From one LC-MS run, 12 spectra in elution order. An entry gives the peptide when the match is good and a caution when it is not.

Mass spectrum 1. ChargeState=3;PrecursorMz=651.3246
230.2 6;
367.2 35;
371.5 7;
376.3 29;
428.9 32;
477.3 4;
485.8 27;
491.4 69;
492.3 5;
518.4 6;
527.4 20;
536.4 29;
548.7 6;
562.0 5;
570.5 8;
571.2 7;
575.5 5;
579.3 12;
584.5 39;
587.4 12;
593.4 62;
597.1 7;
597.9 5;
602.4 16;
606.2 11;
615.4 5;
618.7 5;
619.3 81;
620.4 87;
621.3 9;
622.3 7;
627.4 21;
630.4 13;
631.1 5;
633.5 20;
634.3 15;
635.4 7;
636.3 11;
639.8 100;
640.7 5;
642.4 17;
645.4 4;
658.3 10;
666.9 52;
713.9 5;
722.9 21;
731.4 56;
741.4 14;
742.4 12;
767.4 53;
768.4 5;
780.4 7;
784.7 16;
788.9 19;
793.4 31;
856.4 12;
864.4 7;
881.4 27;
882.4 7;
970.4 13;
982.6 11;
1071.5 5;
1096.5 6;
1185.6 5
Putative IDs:
- [TMT6plex]-HPYNN[Deamidated]NTNFEDK[TMT6plex], probability 55%
- [TMT6plex]-HPYN[Deamidated]NNTNFEDK[TMT6plex], probability 45%
The doubt is over which residue is modified.
Marked peaks for the first candidate:
367.2 → b1
376.3 → y1
428.9 → b5++
485.8 → b6++
491.4 → y2
492.3 → y2 M+1
527.4 → b7-H2O++
536.4 → b7++
548.7 → y7++
584.5 → b8-H2O++
593.4 → b8++
602.4 → y3-H2O
606.2 → y8++
620.4 → y3
621.3 → y3 M+1
627.4 → b3
645.4 → p-H2O+++
658.3 → b9-NH3++ or b9-H2O++
666.9 → b9++
731.4 → b10++
741.4 → b4
767.4 → y4
768.4 → y4 M+1
788.9 → b11++
793.4 → y11++
856.4 → b5
864.4 → y5-NH3
881.4 → y5
882.4 → y5 M+1
970.4 → b6
982.6 → y6
1071.5 → b7
1096.5 → y7
1185.6 → b8

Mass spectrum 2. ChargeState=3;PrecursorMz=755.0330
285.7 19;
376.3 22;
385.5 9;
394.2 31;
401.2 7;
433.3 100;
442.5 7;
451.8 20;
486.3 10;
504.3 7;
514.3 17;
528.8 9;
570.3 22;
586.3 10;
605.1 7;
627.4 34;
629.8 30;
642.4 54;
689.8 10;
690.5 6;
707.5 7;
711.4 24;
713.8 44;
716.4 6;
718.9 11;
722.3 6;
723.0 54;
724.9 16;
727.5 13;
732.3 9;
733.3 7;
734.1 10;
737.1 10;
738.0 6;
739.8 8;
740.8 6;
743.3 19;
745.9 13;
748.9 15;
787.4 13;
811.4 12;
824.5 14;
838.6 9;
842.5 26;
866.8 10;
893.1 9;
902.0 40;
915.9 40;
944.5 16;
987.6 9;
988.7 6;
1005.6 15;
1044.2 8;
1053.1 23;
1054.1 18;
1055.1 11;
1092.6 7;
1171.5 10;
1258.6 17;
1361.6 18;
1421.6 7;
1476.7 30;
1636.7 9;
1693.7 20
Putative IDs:
- [TMT6plex]-GNIQLSYSDGD[Dehydrated]DC[Carbamidomethyl]GHGK[TMT6plex], probability 75%
- [TMT6plex]-GNIQLSYSD[Dehydrated]GDDC[Carbamidomethyl]GHGK[TMT6plex], probability 5%
- [TMT6plex]-GNIQLSYSDGDD[Dehydrated]C[Carbamidomethyl]GHGK[TMT6plex], probability 5%
The doubt is over which residue is modified.
Marked peaks for the first candidate:
285.7 → y3++
376.3 → y1
394.2 → y5++
401.2 → b2
433.3 → y2
451.8 → y6++
486.3 → a3
514.3 → b3
528.8 → y8++
570.3 → y3
586.3 → y9++
627.4 → y4
629.8 → y10++
642.4 → b4
711.4 → y11++
745.9 → y12-H2O++
787.4 → y5
811.4 → y13++
824.5 → b6-H2O
838.6 → b14-H2O++
842.5 → b6
915.9 → b15++
944.5 → b16++
987.6 → b7-H2O
988.7 → b7-H2O M+1
1005.6 → b7
1092.6 → b8
1171.5 → y9
1258.6 → y10
1361.6 → b11
1421.6 → y11
1476.7 → b12
1636.7 → b13
1693.7 → b14

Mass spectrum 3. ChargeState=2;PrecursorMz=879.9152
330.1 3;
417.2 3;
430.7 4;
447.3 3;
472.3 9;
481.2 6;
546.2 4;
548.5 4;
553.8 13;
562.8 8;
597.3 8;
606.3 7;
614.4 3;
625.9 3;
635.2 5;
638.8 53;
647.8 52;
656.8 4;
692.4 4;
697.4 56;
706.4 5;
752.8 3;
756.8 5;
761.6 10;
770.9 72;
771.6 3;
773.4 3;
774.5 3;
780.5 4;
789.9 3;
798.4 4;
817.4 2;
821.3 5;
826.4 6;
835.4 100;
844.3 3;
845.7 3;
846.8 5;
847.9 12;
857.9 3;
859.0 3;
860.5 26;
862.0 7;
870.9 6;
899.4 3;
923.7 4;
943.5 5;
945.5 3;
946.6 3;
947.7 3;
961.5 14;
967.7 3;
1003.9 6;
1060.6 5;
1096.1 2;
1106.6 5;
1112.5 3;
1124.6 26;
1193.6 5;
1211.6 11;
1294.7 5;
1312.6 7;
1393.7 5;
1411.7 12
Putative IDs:
- [TMT6plex]-SHC[Carbamidomethyl]FVTYSTVEEA, probability 99%
Marked peaks:
330.1 → y3-H2O
447.3 → y4
472.3 → b6-H2O++
553.8 → b7-H2O++
614.4 → b3
697.4 → b10-H2O++
761.6 → b4
770.9 → b11++
798.4 → y7
835.4 → b12++
860.5 → b5
870.9 → p-H2O++
899.4 → y8
943.5 → b6-H2O
961.5 → b6
1106.6 → b7-H2O
1124.6 → b7
1193.6 → b8-H2O
1211.6 → b8
1294.7 → b9-H2O
1312.6 → b9
1393.7 → b10-H2O
1411.7 → b10

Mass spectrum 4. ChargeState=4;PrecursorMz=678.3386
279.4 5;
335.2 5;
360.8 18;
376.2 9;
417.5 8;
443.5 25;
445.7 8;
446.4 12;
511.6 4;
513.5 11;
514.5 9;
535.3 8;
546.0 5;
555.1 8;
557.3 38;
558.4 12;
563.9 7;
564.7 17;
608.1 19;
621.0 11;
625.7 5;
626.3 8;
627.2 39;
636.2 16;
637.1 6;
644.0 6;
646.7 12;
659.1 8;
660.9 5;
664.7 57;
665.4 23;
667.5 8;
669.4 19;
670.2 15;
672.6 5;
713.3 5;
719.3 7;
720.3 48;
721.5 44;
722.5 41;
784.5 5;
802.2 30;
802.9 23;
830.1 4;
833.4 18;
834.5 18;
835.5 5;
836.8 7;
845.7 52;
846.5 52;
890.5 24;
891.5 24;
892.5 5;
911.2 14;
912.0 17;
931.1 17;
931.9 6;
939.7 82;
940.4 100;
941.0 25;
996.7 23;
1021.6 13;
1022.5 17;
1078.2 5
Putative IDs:
- [TMT6plex]-QAQYLGMSC[Carbamidomethyl]DGPFK[TMT6plex]PD[Dehydrated]HYR, probability 80%
Marked peaks:
335.2 → y5++
360.8 → b4++
443.5 → y9+++
557.3 → b3
558.4 → b3 M+1
625.7 → b9-H2O++
664.7 → y9++ or y15+++
669.4 → y5
720.3 → b4
802.2 → y11++
833.4 → b5
845.7 → y12++
890.5 → b6
911.2 → y13++
939.7 → y14++
1021.6 → b7 or b14++

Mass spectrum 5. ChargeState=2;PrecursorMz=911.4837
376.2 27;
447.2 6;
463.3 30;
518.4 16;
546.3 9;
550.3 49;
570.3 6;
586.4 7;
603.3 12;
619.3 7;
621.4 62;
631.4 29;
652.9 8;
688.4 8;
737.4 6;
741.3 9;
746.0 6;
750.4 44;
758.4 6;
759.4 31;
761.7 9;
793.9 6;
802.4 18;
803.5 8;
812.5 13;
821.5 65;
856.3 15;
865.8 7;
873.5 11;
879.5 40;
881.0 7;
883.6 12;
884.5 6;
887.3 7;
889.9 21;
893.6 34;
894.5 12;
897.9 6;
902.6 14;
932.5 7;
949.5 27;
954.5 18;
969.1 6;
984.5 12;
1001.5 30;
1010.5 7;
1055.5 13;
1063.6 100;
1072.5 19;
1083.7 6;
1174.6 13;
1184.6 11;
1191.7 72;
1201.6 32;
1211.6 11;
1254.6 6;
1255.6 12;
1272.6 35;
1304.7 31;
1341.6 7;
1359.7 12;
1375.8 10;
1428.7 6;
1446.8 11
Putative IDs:
- AFLDALQNQAEASSK[TMT6plex], probability 99%
Marked peaks:
376.2 → y1
447.2 → b4
463.3 → y2
518.4 → b5
550.3 → y3
603.3 → a6
621.4 → y4
631.4 → b6
652.9 → y10++
688.4 → y11++
746.0 → y12++
750.4 → y5
759.4 → b7
802.4 → y13++
821.5 → y6
873.5 → b8
902.6 → p-H2O++
932.5 → y7-NH3
949.5 → y7
984.5 → b9-NH3
1001.5 → b9
1055.5 → b10-NH3
1063.6 → y8
1072.5 → b10
1174.6 → y9-NH3
1184.6 → b11-NH3
1191.7 → y9
1201.6 → b11
1254.6 → b12-H2O
1255.6 → b12-NH3
1272.6 → b12
1304.7 → y10
1341.6 → b13-H2O
1359.7 → b13
1375.8 → y11
1428.7 → b14-H2O
1446.8 → b14

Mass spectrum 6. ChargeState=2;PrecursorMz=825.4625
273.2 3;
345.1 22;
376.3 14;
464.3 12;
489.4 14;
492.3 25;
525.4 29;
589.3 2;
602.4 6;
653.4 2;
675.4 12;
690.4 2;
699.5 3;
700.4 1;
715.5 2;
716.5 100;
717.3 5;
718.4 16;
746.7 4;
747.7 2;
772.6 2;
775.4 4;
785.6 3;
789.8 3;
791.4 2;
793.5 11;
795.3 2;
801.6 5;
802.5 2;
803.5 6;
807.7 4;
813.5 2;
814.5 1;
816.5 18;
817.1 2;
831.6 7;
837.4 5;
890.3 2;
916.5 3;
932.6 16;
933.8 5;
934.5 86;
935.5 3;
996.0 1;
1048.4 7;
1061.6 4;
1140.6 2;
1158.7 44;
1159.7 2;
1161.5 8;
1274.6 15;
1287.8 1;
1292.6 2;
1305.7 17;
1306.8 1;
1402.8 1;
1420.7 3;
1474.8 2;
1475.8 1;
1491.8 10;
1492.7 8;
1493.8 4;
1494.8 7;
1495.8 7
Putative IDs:
- [TMT6plex]-DFPETN[Deamidated]NILK[TMT6plex], probability 95%
- [TMT6plex]-DFPETNN[Deamidated]ILK[TMT6plex], probability 5%
The doubt is over which residue is modified.
Marked peaks for the first candidate:
345.1 → b1
376.3 → y1
464.3 → a2
489.4 → y2
492.3 → b2
589.3 → b3
602.4 → y3
653.4 → y9++
690.4 → a4
699.5 → y4-NH3
716.5 → y4
718.4 → b4
816.5 → p-H2O++
831.6 → y5
916.5 → b6-H2O
932.6 → y6
934.5 → b6
935.5 → b6 M+1
1048.4 → b7
1061.6 → y7
1140.6 → y8-H2O
1158.7 → y8
1159.7 → y8 M+1
1161.5 → b8
1274.6 → b9
1287.8 → y9-H2O
1305.7 → y9
1306.8 → y9 M+1

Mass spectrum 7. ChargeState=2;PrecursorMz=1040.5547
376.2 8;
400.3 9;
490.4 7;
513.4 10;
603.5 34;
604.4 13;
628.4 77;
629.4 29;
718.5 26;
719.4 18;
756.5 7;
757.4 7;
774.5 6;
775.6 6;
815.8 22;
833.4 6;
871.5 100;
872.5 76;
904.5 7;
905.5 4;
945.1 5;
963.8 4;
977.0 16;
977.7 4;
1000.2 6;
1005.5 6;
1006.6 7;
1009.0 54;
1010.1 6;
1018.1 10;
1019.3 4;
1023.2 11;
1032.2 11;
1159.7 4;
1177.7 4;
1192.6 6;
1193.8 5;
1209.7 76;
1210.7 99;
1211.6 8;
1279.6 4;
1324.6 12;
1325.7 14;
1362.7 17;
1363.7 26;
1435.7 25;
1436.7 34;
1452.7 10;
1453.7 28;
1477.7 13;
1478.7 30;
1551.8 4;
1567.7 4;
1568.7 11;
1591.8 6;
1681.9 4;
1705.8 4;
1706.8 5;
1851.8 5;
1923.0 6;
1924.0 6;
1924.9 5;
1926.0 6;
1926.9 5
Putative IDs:
- [TMT6plex]-GLLDQN[Deamidated]GFTADDINK[TMT6plex], probability 99%
Marked peaks:
376.2 → y1
400.3 → b2
490.4 → y2
513.4 → b3
603.5 → y3
604.4 → y3 M+1
628.4 → b4
629.4 → b4 M+1
718.5 → y4
756.5 → b5
775.6 → y12-H2O++
833.4 → y5
871.5 → b6
904.5 → y6
905.5 → y6 M+1
1005.5 → y7
1159.7 → b9-NH3
1192.6 → y9-NH3
1209.7 → y9
1324.6 → y10
1362.7 → b11
1435.7 → y11-NH3
1452.7 → y11
1477.7 → b12
1567.7 → y12

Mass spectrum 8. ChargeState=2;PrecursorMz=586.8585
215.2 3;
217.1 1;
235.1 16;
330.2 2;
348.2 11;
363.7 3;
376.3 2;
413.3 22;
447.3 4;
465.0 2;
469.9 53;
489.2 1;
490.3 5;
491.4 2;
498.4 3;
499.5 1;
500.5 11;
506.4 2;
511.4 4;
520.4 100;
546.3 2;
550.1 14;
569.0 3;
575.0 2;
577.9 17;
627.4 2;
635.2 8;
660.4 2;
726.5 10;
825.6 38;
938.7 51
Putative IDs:
- [TMT6plex]-LGVQVVITD, probability 99%
Marked peaks:
217.1 → y2-H2O
235.1 → y2
330.2 → y3-H2O
348.2 → y3
447.3 → y4
577.9 → p-H2O++
627.4 → b4
726.5 → b5
825.6 → b6
938.7 → b7

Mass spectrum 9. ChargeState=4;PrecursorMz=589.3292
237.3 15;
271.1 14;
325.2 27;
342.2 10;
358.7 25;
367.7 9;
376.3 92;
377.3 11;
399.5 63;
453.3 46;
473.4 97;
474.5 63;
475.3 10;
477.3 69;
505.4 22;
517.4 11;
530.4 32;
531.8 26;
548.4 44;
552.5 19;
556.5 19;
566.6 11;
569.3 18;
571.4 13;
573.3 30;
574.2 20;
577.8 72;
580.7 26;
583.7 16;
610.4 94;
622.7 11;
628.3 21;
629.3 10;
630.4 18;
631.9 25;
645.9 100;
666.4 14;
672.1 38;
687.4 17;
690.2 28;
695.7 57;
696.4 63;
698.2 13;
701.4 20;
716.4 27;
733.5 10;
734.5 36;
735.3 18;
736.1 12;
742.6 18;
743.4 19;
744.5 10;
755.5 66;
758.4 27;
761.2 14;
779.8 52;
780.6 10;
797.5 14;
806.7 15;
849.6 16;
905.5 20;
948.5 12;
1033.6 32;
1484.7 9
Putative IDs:
- [TMT6plex]-ASAGAEQTPGPLSQ[Deamidated]SPGLVK[TMT6plex], probability 55%
- [TMT6plex]-ASAGAEQ[Deamidated]TPGPLSQSPGLVK[TMT6plex], probability 10%
Marked peaks for the first candidate:
376.3 → y1
377.3 → y1 M+1
473.4 → b8++
569.3 → b5-H2O
690.2 → b13-H2O++
716.4 → b6
742.6 → y5
948.5 → y17++

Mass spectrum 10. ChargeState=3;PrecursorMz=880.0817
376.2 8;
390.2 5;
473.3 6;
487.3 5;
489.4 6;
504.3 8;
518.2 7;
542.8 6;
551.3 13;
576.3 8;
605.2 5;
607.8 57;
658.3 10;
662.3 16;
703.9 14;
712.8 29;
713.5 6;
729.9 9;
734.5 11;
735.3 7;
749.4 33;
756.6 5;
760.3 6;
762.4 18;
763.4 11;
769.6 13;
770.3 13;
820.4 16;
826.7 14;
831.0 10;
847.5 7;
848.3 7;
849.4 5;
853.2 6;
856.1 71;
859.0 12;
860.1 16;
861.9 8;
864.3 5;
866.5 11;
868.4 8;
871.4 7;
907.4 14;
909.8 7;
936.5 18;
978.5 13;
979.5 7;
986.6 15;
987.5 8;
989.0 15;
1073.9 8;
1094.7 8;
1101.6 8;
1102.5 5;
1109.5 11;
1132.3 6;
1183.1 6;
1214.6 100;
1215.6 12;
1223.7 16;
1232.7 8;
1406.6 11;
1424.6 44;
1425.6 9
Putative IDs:
- [TMT6plex]-C[Carbamidomethyl]VSWNPQIPSMMASASDDGTVR, probability 99%
Marked peaks:
390.2 → b1
487.3 → b6++
489.4 → b2
551.3 → b7++
576.3 → b3
607.8 → b8++
662.3 → y6
703.9 → y14-H2O++
712.8 → y14++
749.4 → y7
756.6 → b11-H2O++
762.4 → b4
763.4 → b4 M+1
769.6 → y15++
820.4 → y8
831.0 → b12++
866.5 → b13++
907.4 → y9
936.5 → b15-H2O++
978.5 → y10
979.5 → y10 M+1
989.0 → b16++
1101.6 → b7
1102.5 → b7 M+1
1109.5 → y11
1183.1 → b20++
1214.6 → b8
1215.6 → b8 M+1
1223.7 → b21-H2O++
1232.7 → b21++
1406.6 → y14-H2O
1424.6 → y14
1425.6 → y14 M+1

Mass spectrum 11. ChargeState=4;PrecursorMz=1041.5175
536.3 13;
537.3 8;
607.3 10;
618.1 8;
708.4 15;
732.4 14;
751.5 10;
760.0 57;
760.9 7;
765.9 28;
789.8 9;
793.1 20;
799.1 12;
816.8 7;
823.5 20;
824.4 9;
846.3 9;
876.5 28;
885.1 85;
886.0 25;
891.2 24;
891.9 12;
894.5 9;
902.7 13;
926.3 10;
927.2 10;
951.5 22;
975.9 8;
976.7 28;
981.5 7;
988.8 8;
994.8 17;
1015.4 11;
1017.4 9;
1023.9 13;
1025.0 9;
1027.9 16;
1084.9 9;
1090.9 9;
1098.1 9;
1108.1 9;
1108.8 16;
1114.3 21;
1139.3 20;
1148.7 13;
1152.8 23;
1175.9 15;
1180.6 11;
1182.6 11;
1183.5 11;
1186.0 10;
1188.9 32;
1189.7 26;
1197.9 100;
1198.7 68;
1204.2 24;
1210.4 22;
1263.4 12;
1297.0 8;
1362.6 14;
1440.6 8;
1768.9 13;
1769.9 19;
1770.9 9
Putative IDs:
- [TMT6plex]-LLSFAENGHFHNLAAVQDTVPTMQENSSADTAC[Carbamidomethyl]K[TMT6plex] via the M+1 peak, probability 70%
- [TMT6plex]-LLSFAEN[Deamidated]GHFHNLAAVQDTVPTMQENSSADTAC[Carbamidomethyl]K[TMT6plex], probability 15%
- [TMT6plex]-LLSFAENGHFHN[Deamidated]LAAVQDTVPTMQENSSADTAC[Carbamidomethyl]K[TMT6plex], probability 10%
A deamidated peptide is hard to tell from a heavier isotope of the unmodified one.
Marked peaks for the first candidate:
536.3 → y2
607.3 → y3
708.4 → y4
760.0 → b19-H2O+++
765.9 → b19+++
799.1 → b12++ or b20+++
823.5 → y5
824.4 → y5 M+1
876.5 → y6-H2O
885.1 → y14++
891.2 → b14++
894.5 → y6
981.5 → y7
1139.3 → b19-H2O++
1180.6 → b9-H2O
1182.6 → y9
1188.9 → b20-H2O++
1197.9 → b20++
1297.0 → b22++
1362.6 → b23++
1768.9 → y14

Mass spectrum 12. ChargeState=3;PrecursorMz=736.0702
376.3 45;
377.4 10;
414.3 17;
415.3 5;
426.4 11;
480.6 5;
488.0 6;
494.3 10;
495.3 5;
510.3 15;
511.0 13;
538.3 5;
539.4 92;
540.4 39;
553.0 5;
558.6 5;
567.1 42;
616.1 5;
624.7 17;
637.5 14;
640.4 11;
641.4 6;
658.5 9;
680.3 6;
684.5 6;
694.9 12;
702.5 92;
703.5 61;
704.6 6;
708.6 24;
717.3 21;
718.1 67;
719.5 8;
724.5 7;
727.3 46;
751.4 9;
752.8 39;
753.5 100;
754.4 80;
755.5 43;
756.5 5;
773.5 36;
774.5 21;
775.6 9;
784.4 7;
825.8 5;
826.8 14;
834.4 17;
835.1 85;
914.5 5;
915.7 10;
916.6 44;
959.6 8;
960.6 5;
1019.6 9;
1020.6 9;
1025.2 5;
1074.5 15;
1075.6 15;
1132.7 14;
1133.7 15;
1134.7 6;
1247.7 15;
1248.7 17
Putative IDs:
- [TMT6plex]-ALPENPPAIDWAYYK[TMT6plex], probability 99%
Marked peaks:
376.3 → y1
377.4 → y1 M+1
414.3 → b2
415.3 → b2 M+1
426.4 → b6++
510.3 → b8++
539.4 → y2
540.4 → y2 M+1
567.1 → b9++
624.7 → b10++
640.4 → b4
641.4 → b4 M+1
684.5 → y3-H2O
702.5 → y3
708.6 → b11-H2O++
717.3 → b11++
727.3 → y10++
752.8 → b12++
773.5 → y4
774.5 → y4 M+1
834.4 → b13++ or b6-NH3
959.6 → y5
960.6 → y5 M+1
1019.6 → b8
1074.5 → y6
1132.7 → b9
1247.7 → b10

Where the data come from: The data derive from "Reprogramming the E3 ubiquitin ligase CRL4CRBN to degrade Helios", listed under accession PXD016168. The sample was taken from Homo sapiens. Experimental condition: run type: fraction series; strain: Jurkat; material: cells; health: T-cell acute lymphoblastic leukemia cell line; time: 4 hours; tmt channels: vehicle (DMSO) x3, ALV1 1 µM, ALV2 1 µM; fraction: 7. Protease: trypsin. The peptide ions were fragmented by CID; the mass spectrometer was Orbitrap Fusion Lumos. The fragment scans are low resolution (about ±0.5 m/z).